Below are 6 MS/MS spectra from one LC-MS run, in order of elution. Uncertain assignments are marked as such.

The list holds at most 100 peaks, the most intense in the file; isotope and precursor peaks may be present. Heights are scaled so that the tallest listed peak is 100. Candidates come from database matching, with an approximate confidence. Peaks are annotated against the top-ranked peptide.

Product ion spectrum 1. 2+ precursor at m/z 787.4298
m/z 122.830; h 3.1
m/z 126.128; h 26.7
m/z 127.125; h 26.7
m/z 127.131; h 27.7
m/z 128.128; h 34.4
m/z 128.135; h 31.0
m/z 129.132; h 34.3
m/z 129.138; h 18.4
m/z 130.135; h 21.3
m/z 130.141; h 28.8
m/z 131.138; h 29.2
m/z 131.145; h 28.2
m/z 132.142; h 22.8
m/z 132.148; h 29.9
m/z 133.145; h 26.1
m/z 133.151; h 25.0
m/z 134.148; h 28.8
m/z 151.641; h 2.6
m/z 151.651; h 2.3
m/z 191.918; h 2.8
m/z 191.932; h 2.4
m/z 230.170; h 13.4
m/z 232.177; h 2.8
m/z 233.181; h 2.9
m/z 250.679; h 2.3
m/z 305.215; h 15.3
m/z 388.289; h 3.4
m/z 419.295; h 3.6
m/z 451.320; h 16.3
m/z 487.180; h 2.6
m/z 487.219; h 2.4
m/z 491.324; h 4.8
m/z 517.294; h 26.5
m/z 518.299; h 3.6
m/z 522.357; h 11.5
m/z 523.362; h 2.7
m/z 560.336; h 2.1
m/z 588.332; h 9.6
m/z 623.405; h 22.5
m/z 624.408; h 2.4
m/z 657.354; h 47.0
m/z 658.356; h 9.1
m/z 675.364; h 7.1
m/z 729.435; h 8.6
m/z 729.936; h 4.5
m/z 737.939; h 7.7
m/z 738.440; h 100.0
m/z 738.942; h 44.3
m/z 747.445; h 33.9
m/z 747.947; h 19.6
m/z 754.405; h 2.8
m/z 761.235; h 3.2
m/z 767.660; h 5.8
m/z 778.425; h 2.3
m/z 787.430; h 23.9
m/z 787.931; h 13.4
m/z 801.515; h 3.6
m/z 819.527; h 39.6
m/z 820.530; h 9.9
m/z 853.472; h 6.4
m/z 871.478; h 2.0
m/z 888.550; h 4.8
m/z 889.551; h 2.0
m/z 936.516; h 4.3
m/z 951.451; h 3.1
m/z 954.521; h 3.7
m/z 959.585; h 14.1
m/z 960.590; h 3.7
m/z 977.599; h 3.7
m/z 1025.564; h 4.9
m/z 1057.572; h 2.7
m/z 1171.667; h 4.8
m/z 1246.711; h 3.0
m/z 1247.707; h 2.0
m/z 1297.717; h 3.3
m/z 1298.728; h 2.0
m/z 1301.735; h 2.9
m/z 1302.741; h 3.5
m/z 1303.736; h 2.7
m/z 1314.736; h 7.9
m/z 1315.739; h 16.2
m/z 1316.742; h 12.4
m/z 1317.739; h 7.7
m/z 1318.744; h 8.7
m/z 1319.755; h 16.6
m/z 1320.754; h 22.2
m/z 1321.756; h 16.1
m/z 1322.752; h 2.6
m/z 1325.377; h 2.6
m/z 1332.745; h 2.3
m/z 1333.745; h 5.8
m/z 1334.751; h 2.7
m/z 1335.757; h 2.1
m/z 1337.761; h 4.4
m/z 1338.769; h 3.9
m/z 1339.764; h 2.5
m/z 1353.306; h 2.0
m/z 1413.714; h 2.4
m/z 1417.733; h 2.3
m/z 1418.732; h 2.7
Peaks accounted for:
  126.13 reporter
  127.13 reporter
  127.13 reporter
  128.13 reporter
  128.14 reporter
  129.13 reporter
  129.14 reporter
  130.14 reporter
  130.14 reporter
  131.14 reporter
  131.15 reporter
  132.14 reporter
  132.15 reporter
  133.15 reporter
  133.15 reporter
  134.15 reporter
  305.22 tag ion
  451.32 y1
  517.29 b2
  518.30 b2 isotope
  522.36 y2
  523.36 y2 isotope
  560.34 a3
  588.33 b3
  623.41 y3
  624.41 y3 isotope
  657.35 b4-H3PO4
  658.36 b4-H3PO4 isotope
  738.44 p-H3PO4++
  738.94 p-H3PO4++ isotope
  754.41 b5-H3PO4
  778.43 p-H2O++
  787.43 p++
  787.93 p++ isotope
  801.52 y5-H2O
  819.53 y5
  820.53 y5 isotope
  853.47 b6-H3PO4
  888.55 y6-H3PO4
  889.55 y6-H3PO4 isotope
  951.45 b6
  954.52 b7-H3PO4
  959.59 y7-H3PO4
  960.59 y7-H3PO4 isotope
  1025.56 b8-H3PO4
  1057.57 y7
Possible sequences:
- [TMTpro]-PDAS[Phospho]PVTAK[TMTpro] [99%]
Mods: a TMTpro tag on the N-terminus, phosphorylation on S4 and a TMTpro tag on K9; Error: +2.6 ppm; Bonds covered: 6 of 8; Precursor neutral mass: 1572.845 Da; Order not shown by the fragments: P1-D2, P5-V6

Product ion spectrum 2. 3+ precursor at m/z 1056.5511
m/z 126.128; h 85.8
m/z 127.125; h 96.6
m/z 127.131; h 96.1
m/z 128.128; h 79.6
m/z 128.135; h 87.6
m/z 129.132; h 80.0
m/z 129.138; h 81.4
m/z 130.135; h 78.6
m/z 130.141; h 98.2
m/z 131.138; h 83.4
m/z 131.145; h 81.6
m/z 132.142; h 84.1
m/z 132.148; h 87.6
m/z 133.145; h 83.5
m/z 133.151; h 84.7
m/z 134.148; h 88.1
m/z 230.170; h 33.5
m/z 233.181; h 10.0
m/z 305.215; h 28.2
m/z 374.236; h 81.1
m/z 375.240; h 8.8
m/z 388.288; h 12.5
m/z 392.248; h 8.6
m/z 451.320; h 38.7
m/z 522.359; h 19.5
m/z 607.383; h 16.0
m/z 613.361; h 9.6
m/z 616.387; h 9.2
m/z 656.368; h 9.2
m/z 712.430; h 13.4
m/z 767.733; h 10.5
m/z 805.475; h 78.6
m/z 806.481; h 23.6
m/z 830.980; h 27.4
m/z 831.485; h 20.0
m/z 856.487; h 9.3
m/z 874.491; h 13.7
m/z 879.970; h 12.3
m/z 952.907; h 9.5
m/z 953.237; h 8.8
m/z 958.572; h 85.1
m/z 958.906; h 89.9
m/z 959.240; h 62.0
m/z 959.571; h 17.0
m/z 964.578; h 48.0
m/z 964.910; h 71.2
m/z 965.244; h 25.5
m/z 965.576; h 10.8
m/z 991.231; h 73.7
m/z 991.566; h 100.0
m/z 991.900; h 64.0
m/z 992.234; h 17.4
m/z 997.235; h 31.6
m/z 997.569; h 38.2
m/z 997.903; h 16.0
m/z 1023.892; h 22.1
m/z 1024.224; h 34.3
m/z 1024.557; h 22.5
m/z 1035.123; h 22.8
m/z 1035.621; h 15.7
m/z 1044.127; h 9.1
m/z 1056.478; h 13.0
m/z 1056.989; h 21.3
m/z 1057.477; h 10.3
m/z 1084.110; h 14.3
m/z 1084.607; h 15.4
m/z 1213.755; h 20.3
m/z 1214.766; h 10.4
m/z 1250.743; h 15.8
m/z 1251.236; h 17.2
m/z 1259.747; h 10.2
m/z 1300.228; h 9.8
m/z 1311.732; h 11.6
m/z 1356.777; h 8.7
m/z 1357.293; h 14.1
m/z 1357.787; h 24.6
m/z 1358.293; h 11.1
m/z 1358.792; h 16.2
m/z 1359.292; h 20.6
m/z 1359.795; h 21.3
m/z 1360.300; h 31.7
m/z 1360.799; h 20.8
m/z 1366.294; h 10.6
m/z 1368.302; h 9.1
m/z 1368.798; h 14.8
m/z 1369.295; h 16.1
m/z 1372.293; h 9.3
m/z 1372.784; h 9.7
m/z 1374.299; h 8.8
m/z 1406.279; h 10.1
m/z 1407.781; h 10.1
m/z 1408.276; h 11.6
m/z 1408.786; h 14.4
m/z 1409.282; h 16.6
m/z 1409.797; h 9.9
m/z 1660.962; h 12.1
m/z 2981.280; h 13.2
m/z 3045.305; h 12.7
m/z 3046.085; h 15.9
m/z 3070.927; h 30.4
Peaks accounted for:
  126.13 reporter
  127.13 reporter
  127.13 reporter
  128.13 reporter
  128.14 reporter
  129.13 reporter
  129.14 reporter
  130.14 reporter
  130.14 reporter
  131.14 reporter
  131.15 reporter
  132.14 reporter
  132.15 reporter
  133.15 reporter
  133.15 reporter
  134.15 reporter
  305.22 tag ion
  451.32 y1
  522.36 y2
  613.36 b4-H3PO4
  656.37 b7-H3PO4++
  712.43 b5-H3PO4
  805.48 y5
  806.48 y5 isotope
  830.98 y11-H3PO4++
  831.49 y11-H3PO4++ isotope
  874.49 y6-H3PO4
  879.97 y11++
  1023.89 p-H3PO4+++
  1024.22 p-H3PO4+++ isotope
  1024.56 p-H3PO4+++ 2nd isotope
  1311.73 b7-H3PO4
  1660.96 y11-H3PO4
Possible sequences:
- [TMTpro]-S[Phospho]PAAVK[TMTpro]S[Phospho]PGEAK[TMTpro]S[Phospho]PGEAK[TMTpro] [99%]
Mods: a TMTpro tag on the N-terminus, phosphorylation on S1, a TMTpro tag on K6, phosphorylation on S7, a TMTpro tag on K12, phosphorylation on S13 and a TMTpro tag on K18; Error: +2.9 ppm; Bonds covered: 4 of 17; Precursor neutral mass: 3166.631 Da; Order not shown by the fragments: S1-S7, P8-S13, P14-E16

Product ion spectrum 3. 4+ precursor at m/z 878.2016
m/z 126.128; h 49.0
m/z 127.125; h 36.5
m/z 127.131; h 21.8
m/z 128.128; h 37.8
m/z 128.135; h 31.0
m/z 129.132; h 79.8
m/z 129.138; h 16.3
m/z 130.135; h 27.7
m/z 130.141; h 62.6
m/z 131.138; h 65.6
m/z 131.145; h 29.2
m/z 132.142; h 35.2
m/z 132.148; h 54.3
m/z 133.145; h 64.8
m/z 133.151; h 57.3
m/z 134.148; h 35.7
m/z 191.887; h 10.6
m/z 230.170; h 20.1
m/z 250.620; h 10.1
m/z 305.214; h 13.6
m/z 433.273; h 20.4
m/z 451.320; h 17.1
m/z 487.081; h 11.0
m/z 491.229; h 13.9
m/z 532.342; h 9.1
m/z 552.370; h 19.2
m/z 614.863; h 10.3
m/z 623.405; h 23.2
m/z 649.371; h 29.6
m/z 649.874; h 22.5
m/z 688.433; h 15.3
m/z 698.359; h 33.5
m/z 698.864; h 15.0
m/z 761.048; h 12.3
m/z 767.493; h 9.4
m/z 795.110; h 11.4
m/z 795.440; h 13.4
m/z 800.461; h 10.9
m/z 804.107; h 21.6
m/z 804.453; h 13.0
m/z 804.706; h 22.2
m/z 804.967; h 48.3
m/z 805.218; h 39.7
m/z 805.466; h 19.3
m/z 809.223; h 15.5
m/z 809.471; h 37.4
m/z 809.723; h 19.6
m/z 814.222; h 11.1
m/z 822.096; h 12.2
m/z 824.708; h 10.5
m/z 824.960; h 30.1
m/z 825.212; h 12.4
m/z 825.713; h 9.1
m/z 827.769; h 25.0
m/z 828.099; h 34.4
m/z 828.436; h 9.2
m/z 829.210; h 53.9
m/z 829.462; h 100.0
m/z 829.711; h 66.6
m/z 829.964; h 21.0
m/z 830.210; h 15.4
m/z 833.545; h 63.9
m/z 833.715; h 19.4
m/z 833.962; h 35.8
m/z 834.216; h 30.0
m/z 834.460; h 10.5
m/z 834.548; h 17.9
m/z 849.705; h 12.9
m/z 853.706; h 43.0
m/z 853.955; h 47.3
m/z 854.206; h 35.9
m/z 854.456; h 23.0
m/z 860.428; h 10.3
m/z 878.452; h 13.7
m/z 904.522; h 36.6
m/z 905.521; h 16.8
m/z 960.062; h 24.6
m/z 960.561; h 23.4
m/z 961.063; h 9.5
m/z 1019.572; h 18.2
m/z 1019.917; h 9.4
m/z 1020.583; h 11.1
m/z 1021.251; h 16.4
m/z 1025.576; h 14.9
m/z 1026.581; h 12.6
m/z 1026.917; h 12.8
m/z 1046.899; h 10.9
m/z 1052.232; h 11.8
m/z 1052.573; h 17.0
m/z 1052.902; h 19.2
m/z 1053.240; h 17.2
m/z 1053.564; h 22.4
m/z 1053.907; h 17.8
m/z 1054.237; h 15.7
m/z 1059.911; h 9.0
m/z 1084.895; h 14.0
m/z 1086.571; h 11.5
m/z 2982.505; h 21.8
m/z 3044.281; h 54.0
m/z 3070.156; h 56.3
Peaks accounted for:
  126.13 reporter
  127.13 reporter
  127.13 reporter
  128.13 reporter
  128.14 reporter
  129.13 reporter
  129.14 reporter
  130.14 reporter
  130.14 reporter
  131.14 reporter
  131.15 reporter
  132.14 reporter
  132.15 reporter
  133.15 reporter
  133.15 reporter
  134.15 reporter
  305.21 tag ion
  433.27 b1
  451.32 y1
  532.34 b2
  552.37 y2
  614.86 b9-H3PO4++
  623.41 y3
  688.43 b4
  698.36 b10-H3PO4++
  698.86 b10-H3PO4++ isotope
  833.55 y5
  853.71 p-H3PO4++++
  853.96 p-H3PO4++++ isotope
  854.21 p-H3PO4++++ 2nd isotope
  854.46 p-H3PO4++++ 3rd isotope
  904.52 b6-H3PO4
  905.52 b6-H3PO4 isotope
  960.06 y13-H3PO4++
  960.56 y13-H3PO4++ isotope
  961.06 y13-H3PO4++ 2nd isotope
Possible sequences:
- [TMTpro]-QVGVFS[Phospho]PARS[Phospho]PGTEEAK[TMTpro]S[Phospho]PLATK[TMTpro] [90%]
- [TMTpro]-QVGVFS[Phospho]PARS[Phospho]PGT[Phospho]EEAK[TMTpro]SPLATK[TMTpro] [5%]
These differ only in where the modification sits.
Mods: a TMTpro tag on the N-terminus, phosphorylation on S6, phosphorylation on S10, a TMTpro tag on K17, phosphorylation on S18 and a TMTpro tag on K23; Error: +5.2 ppm; Bonds covered: 7 of 22; Precursor neutral mass: 3508.777 Da; Order not shown by the fragments: G3-V4, F5-S18, P19-L20

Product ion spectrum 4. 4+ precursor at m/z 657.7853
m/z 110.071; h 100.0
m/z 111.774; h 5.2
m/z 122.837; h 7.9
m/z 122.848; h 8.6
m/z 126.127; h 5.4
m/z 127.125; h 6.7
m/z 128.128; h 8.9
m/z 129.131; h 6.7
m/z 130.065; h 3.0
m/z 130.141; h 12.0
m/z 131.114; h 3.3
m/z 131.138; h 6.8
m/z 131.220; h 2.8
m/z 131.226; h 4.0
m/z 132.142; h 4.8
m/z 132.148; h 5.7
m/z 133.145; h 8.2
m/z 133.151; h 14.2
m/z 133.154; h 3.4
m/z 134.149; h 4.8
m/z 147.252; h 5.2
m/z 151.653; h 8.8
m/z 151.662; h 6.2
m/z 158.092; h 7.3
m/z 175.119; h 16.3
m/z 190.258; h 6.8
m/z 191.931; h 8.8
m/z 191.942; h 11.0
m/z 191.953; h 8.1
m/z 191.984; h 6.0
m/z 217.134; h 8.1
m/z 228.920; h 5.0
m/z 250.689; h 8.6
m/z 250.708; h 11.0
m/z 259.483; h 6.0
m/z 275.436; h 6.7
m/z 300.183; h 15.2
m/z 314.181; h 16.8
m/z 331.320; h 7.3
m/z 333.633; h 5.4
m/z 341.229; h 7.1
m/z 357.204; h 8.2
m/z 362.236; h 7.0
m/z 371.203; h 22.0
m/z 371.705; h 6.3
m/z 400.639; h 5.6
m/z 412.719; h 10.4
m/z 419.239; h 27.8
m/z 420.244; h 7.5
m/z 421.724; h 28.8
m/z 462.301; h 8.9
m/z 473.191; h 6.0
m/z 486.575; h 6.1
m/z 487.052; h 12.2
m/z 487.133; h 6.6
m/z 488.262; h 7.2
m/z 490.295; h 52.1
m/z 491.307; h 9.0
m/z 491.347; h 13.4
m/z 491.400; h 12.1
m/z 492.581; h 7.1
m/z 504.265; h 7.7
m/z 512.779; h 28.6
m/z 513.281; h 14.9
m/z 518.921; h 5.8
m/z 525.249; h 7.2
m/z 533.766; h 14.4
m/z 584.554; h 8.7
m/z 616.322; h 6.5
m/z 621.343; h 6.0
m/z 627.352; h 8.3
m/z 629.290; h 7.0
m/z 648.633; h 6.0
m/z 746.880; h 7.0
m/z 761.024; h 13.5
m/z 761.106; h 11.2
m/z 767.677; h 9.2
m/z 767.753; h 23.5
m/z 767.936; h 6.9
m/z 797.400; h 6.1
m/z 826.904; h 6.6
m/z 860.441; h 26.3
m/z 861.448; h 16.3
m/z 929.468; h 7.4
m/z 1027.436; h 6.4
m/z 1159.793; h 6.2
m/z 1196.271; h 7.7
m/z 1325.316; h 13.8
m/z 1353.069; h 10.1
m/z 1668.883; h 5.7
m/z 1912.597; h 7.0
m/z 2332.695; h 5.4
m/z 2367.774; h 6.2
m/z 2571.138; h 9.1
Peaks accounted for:
  110.07 immonium H
  126.13 reporter
  127.13 reporter
  128.13 reporter
  129.13 reporter
  130.14 reporter
  131.14 reporter
  132.14 reporter
  132.15 reporter
  133.15 reporter
  133.15 reporter
  133.15 reporter
  134.15 reporter
  158.09 y1-NH3
  175.12 y1
  314.18 b3++
  362.24 b1
  371.20 b4++
  371.71 b4++ isotope
  412.72 b5-H2O++
  419.24 y3
  420.24 y3 isotope
  421.72 b5++
  462.30 a2
  488.26 y4-H3PO4
  490.30 b2
  512.78 b7-H3PO4++
  513.28 b7-H3PO4++ isotope
  616.32 y5-H3PO4
  627.35 b3
  860.44 y7-H3PO4
  861.45 y7-H3PO4 isotope
  1027.44 y8-H3PO4
Possible sequences:
- [TMTpro]-GQHNTLS[Phospho]PFHS[Phospho]PFQS[Phospho]PFR [90%]
- [TMTpro]-GQHNT[Phospho]LSPFHS[Phospho]PFQS[Phospho]PFR [5%]
These differ only in where the modification sits.
Mods: a TMTpro tag on the N-terminus, phosphorylation on S7, phosphorylation on S11 and phosphorylation on S15; Error: +1.3 ppm; Bonds covered: 7 of 17; Precursor neutral mass: 2627.112 Da; Order not shown by the fragments: L6-S15, P16-F17

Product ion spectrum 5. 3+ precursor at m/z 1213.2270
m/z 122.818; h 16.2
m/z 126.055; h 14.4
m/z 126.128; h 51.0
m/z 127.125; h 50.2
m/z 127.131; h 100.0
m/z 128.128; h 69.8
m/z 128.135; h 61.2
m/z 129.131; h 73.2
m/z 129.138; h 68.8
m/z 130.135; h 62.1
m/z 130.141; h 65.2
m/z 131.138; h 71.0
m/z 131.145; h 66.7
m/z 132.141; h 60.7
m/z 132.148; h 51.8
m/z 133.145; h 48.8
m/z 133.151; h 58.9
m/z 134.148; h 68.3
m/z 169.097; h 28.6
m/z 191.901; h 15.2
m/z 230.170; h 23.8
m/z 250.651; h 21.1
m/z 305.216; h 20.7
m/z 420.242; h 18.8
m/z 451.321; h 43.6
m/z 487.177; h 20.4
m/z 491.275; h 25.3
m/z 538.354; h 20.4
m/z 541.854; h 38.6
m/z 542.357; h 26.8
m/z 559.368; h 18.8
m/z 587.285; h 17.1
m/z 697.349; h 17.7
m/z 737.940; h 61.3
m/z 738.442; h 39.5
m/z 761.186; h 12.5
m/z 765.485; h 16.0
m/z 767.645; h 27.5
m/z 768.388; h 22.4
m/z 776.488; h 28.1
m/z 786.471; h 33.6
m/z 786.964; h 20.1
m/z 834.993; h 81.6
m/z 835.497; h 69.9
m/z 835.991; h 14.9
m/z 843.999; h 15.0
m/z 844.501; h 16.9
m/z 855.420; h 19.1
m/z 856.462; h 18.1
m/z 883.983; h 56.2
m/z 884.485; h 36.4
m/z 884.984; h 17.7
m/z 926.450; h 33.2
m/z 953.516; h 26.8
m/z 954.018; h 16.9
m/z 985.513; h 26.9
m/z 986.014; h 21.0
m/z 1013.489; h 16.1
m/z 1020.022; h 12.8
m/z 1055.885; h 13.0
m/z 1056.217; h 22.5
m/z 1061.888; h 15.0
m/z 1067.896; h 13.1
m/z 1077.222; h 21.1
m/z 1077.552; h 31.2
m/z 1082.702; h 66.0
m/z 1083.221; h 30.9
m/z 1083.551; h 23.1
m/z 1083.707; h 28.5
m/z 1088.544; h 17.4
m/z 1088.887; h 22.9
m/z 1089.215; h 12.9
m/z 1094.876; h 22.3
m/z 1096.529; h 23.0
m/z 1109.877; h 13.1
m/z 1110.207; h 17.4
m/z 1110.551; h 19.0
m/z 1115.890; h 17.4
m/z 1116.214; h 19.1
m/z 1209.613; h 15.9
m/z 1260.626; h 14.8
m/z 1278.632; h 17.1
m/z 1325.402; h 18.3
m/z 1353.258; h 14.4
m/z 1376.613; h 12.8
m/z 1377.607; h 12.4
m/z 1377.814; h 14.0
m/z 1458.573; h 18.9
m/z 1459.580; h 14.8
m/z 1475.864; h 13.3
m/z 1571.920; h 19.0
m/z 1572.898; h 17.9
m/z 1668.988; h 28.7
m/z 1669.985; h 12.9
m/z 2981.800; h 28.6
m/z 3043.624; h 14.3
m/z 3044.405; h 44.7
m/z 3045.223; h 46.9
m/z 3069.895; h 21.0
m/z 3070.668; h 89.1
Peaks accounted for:
  126.13 reporter
  127.13 reporter
  127.13 reporter
  128.13 reporter
  128.14 reporter
  129.13 reporter
  129.14 reporter
  130.14 reporter
  130.14 reporter
  131.14 reporter
  131.15 reporter
  132.14 reporter
  132.15 reporter
  133.15 reporter
  133.15 reporter
  134.15 reporter
  305.22 tag ion
  451.32 y1
  541.85 y7++
  542.36 y7++ isotope
  737.94 y11-H3PO4++
  738.44 y11-H3PO4++ isotope
  786.47 y12-H3PO4++
  834.99 y13-H3PO4++
  835.50 y13-H3PO4++ isotope
  835.99 y13-H3PO4++ 2nd isotope
  883.98 y13++
  884.49 y13++ isotope
  884.98 y13++ 2nd isotope
  1082.70 y7
  1083.71 y7 isotope
  1377.81 y10-H3PO4
  1458.57 b15-H3PO4
  1459.58 b15-H3PO4 isotope
  1571.92 y12-H3PO4
  1668.99 y13-H3PO4
  1669.99 y13-H3PO4 isotope
Possible sequences:
- [TMTpro]-SGDS[Phospho]S[Phospho]GSGSGGGGAAPAFPPPPES[Phospho]PPALRPK[TMTpro] [25%]
- [TMTpro]-SGDS[Phospho]SGS[Phospho]GSGGGGAAPAFPPPPES[Phospho]PPALRPK[TMTpro] [20%]
- [TMTpro]-SGDS[Phospho]SGSGS[Phospho]GGGGAAPAFPPPPES[Phospho]PPALRPK[TMTpro] [15%]
- [TMTpro]-SGDSS[Phospho]GS[Phospho]GSGGGGAAPAFPPPPES[Phospho]PPALRPK[TMTpro] [10%]
These differ only in where the modification sits.
Precursor neutral mass: 3636.659 Da

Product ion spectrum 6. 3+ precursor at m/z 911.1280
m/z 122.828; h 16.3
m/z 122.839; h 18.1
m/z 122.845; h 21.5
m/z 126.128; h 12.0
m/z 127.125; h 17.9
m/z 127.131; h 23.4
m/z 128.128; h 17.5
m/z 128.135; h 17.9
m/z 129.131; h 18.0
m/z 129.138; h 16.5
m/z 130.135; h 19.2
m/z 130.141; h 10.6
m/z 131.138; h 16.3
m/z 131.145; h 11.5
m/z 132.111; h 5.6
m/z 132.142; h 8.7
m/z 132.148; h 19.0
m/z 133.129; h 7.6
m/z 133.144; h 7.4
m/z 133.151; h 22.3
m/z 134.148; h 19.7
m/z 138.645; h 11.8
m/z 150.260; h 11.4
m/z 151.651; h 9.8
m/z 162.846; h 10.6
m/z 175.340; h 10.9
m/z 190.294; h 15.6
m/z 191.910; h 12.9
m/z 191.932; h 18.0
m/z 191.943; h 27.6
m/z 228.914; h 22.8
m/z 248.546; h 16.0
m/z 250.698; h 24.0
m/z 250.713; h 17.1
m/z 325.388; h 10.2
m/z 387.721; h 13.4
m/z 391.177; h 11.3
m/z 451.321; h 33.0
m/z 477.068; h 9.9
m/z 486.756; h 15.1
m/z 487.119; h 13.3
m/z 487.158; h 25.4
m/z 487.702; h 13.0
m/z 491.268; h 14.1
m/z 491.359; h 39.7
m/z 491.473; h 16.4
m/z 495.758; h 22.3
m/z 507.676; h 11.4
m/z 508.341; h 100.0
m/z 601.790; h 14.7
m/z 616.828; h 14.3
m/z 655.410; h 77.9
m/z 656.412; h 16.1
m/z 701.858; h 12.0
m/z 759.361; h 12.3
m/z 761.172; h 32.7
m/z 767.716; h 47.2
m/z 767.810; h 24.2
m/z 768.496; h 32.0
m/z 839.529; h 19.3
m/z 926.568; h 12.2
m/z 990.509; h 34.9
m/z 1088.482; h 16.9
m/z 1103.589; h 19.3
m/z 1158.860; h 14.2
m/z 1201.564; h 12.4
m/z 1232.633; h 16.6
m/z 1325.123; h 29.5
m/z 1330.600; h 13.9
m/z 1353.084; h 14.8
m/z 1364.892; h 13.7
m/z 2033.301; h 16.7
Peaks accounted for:
  126.13 reporter
  127.13 reporter
  127.13 reporter
  128.13 reporter
  128.14 reporter
  129.13 reporter
  129.14 reporter
  130.14 reporter
  130.14 reporter
  131.14 reporter
  131.15 reporter
  132.14 reporter
  132.15 reporter
  133.14 reporter
  133.15 reporter
  134.15 reporter
  451.32 y1
  508.34 y2
  655.41 y3
  656.41 y3 isotope
  768.50 y4
  839.53 y5
  926.57 y6
  990.51 b7-H3PO4
  1088.48 b7
  1103.59 b8-H3PO4
  1201.56 b8
  1232.63 b9-H3PO4
  1330.60 b9
Possible sequences:
- [TMTpro]-ATLS[Phospho]DSEIETNSATSAIFGK[TMTpro] selected as M+1 [60%]
- [TMTpro]-AT[Phospho]LSDSEIETNSATSAIFGK[TMTpro] selected as M+1 [15%]
- [TMTpro]-ATLSDS[Phospho]EIETNSATSAIFGK[TMTpro] selected as M+1 [10%]
These differ only in where the modification sits.
Precursor neutral mass: 2730.362 Da (M+1 peak)

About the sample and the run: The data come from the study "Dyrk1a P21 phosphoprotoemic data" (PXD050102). organism=Mus musculus. The sample: material: whole brain; time: postnatal day 21; extract: phosphopeptide immunoaffinity enrichment. Proteins were cut into peptides with trypsin. Peptides were fragmented with HCD and the spectra were recorded on Orbitrap Fusion.